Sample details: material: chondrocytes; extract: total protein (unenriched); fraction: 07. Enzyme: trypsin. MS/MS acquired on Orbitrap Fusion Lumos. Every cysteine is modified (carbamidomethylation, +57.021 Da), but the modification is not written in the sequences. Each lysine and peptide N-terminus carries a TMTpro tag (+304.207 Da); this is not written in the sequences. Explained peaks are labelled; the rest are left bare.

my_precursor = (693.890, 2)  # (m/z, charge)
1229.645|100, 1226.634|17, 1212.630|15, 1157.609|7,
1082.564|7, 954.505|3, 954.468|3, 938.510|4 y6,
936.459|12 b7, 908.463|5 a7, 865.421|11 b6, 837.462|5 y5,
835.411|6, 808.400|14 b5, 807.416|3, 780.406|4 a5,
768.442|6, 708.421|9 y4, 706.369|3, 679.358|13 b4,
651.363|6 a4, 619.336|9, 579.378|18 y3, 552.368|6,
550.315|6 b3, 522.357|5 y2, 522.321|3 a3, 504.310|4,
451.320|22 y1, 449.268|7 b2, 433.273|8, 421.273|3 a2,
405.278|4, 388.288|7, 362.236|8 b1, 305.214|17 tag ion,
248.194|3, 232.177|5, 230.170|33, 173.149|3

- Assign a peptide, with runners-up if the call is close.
  GSTEEGAK 0.99
Probably mixed in: QADSETK, 2+, precursor 693.89. Ions: b2 504.31, y2 552.37, b3 619.34, b4 706.37, y4 768.44, b5 835.41, y6 954.51